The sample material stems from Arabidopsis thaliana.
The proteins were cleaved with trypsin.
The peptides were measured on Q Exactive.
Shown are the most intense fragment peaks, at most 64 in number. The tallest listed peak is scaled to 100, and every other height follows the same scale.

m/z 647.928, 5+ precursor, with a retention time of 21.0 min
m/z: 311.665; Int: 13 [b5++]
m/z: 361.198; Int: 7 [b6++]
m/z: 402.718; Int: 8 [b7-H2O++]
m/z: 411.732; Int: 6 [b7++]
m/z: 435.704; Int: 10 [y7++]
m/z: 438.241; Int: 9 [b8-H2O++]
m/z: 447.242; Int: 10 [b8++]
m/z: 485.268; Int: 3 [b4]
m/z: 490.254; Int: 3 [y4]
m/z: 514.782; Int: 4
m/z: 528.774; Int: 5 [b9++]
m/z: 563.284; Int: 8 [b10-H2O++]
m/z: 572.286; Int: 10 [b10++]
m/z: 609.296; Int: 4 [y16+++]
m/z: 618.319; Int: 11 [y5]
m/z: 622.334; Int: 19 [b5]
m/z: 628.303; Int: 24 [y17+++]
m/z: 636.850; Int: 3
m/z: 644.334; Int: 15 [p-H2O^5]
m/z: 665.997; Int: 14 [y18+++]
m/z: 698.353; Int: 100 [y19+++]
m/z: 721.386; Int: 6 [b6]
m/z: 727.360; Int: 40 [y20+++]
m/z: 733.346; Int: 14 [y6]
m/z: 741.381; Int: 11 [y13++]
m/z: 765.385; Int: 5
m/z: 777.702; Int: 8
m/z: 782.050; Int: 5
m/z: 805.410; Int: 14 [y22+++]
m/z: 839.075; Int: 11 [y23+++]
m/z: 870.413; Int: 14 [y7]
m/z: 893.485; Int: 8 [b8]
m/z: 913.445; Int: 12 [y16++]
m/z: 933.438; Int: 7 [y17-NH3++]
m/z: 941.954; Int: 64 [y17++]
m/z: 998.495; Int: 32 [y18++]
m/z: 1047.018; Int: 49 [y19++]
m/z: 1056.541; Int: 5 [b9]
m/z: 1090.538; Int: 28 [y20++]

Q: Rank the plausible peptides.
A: KNEIHVTAYSPLGSQEGGRDLIHDQTVDR
ID confidence: almost certain, 99%
Also possible: none found

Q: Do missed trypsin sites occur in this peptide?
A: The sequence shows 2: after K1 and R19.

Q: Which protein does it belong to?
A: NAD(P)-linked oxidoreductase superfamily protein (At5g01670, F4K9G7), residues 233 to 261 (other genes whose proteins hold it: 2).

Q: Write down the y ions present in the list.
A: y4, y5, y6, y7, y13, y16, y17, y18, y19, y20, y22 and y23.

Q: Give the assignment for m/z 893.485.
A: mz=893.485; ion=b8; description=the first 8 residues (KNEIHVTA), charge 1+